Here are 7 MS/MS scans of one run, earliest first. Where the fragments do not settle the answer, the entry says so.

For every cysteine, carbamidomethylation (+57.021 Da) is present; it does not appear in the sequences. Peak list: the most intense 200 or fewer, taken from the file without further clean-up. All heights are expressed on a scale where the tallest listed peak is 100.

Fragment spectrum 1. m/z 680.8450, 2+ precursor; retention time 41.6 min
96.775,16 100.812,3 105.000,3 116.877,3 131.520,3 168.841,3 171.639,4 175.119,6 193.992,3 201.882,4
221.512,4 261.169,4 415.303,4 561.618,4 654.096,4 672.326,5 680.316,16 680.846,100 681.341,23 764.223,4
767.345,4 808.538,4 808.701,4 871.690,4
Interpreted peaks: no assignments
Top hit: no confident match

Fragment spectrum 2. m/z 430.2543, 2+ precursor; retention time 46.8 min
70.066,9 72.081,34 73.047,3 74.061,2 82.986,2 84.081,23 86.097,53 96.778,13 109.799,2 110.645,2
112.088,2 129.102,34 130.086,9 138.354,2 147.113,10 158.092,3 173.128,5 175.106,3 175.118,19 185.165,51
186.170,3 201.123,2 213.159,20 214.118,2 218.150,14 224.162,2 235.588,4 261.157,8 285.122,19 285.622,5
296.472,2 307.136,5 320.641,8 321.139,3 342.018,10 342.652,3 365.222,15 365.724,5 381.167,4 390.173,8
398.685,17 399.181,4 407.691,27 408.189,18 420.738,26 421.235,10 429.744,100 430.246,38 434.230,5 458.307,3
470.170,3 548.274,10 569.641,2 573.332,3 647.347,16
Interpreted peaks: 175.118 y1; 434.230 y4; 548.274 y5; 647.347 y6; 213.159 b2; 158.092 y1-NH3; 185.165 a2; 214.118 int(VN); 72.081 V immonium; 74.061 T immonium; 86.097 L/I immonium; 112.088 R-NH3 immonium; 186.170 a2+i
Top hit: LVVNSATR (prob. 0.60)

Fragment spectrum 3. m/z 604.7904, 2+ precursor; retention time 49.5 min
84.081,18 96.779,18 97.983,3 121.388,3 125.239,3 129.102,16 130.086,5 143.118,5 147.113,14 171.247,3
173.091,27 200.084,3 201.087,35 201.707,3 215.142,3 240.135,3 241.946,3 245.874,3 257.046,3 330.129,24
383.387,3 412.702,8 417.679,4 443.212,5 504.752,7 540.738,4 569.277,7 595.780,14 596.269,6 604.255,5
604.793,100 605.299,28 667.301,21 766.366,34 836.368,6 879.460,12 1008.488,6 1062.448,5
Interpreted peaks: no assignments
Top hit: unidentified

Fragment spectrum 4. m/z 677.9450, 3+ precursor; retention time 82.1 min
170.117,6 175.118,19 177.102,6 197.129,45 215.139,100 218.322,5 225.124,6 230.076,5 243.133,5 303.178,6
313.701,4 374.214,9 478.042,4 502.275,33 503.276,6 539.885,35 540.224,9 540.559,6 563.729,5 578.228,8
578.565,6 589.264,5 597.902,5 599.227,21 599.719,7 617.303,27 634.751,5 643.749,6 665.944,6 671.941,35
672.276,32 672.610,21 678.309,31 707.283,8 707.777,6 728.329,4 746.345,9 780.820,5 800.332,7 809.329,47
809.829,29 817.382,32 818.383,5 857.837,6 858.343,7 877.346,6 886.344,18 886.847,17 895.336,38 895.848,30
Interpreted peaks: no assignments
Top hit: unassigned

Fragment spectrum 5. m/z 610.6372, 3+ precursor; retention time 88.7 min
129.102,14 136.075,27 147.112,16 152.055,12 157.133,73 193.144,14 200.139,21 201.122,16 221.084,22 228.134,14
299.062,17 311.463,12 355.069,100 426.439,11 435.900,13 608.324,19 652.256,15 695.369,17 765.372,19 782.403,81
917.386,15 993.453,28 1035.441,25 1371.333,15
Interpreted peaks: no assignments
Top hit: unknown

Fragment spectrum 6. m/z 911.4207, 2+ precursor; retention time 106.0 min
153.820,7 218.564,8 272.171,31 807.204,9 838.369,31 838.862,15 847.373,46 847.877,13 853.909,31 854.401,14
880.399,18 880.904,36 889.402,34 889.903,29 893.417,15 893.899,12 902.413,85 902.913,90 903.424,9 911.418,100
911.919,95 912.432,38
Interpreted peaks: no assignments
Top hit: none found

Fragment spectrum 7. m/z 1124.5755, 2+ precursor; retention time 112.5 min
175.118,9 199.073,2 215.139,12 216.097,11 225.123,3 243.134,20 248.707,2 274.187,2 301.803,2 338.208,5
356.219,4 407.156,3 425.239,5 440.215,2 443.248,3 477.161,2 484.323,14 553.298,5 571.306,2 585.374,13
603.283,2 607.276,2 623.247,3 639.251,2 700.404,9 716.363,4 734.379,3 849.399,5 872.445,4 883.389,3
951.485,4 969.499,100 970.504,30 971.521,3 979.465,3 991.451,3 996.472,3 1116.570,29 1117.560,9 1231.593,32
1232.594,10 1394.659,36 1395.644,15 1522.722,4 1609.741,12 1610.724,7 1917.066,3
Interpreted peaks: no assignments
Top hit: no confident match

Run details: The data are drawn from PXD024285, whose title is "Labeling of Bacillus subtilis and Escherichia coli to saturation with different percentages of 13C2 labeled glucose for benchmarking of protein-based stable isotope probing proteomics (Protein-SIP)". Species in the dataset: Escherichia coli and Bacillus subtilis subsp. subtilis 6051-HGW. Recorded for this sample: strain: K12; material: cells; medium: M9 minimal medium with glucose; treatment: glucose-2-13C labeling; dose: 0% 13C2 glucose (natural abundance). Proteins were digested with trypsin. Peptides were fragmented with HCD and the spectra were recorded on Q Exactive Plus.